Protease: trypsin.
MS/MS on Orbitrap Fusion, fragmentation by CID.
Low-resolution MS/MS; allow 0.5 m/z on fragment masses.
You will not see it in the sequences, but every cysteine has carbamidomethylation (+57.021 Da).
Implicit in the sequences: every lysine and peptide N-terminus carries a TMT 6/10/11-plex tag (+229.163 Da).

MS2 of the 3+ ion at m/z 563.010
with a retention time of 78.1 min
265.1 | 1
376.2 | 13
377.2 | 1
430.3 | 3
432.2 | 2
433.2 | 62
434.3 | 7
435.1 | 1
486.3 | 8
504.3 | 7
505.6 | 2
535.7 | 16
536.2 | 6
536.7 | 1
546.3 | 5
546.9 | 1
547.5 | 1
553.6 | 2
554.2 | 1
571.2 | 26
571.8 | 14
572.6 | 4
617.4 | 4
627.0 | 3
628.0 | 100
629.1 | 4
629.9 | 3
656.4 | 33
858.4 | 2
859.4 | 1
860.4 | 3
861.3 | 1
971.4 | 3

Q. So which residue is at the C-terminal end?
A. K = lysine.

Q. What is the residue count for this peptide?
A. The peptide has 12 residues.

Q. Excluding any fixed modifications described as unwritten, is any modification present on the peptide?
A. No, none.

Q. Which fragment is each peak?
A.
376.2	y1
433.2	y2
546.3	y3
617.4	y4
858.4	b6
971.4	b7
486.3	b7++
535.7	b8++
571.8	b9++
628.0	b10++
656.4	b11++
377.2	y1 13C
434.3	y2 13C
859.4	b6 13C

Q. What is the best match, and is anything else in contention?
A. AIDEAELVALGK
Confidence: confident, 99%
Not ruled out: -

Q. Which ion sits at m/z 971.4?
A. For m/z 971.4, the assignment is b7: the first 7 residues (AIDEAEL), charge 1+.

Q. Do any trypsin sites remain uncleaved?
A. Missed sites: 0.

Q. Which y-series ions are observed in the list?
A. y1, y2, y3 and y4.

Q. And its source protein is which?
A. L-seryl-tRNA(Sec) selenium transferase (selA, P0A822), residues 238 to 249.